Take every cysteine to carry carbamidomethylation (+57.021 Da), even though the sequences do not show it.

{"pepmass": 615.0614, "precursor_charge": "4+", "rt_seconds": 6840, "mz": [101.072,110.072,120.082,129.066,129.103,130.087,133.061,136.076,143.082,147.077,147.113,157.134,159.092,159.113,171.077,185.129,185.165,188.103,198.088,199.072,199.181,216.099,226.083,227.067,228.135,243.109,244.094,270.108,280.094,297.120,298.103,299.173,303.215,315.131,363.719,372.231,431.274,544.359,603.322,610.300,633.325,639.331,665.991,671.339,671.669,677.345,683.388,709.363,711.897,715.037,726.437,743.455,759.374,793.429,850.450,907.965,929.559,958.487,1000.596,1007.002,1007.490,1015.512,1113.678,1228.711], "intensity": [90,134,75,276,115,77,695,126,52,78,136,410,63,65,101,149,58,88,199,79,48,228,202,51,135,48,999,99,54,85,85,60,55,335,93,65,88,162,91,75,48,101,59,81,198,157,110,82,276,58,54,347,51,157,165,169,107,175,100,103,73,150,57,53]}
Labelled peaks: 147.113 is y1 | 303.215 is y2 | 431.274 is y3 | 544.359 is y4 | 743.455 is y6 | 372.231 is y6++ | 929.559 is y8 | 1000.596 is y9 | 1113.678 is y10 | 1228.711 is y11 | 683.388 is y12++ | 711.897 is y13++ | 793.429 is y14++ | 850.450 is y15++ | 907.965 is y16++ | 958.487 is y17++ | 639.331 is y17+++ | 1015.512 is y18++ | 677.345 is y18+++ | 715.037 is y19+++ | 244.094 is b2 | 315.131 is b3 | 129.103 is y1-H2O | 130.087 is y1-NH3 | 363.719 is y6-NH3++ | 1007.002 is y18-NH3++ | 226.083 is b2-H2O | 227.067 is b2-NH3 | 297.120 is b3-H2O | 298.103 is b3-NH3 | 216.099 is a2 | 157.134 is int. AL-CO | 185.129 is int. AL | 228.135 is int. LN | 299.173 is int. ALN | 101.072 is immonium Q | 110.072 is immonium H | 136.076 is immonium Y
Peptide matches:
* N[Deamidated]QALNTDNYGHDLASVQALQRK (tentative)
* NQ[Deamidated]ALNTDNYGHDLASVQALQRK (tentative)
Positional isomers that this scan does not fully resolve.
Protein match: Spectrin alpha chain, non-erythrocytic 1 (SPTAN1, Q13813)
Protein positions: 1253-1274
Species: Homo sapiens

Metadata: The sample material stems from Homo sapiens. Recorded for this sample: method: Q Exactive, LC-MS/MS. The digesting enzyme was trypsin. How were the ions fragmented? By HCD.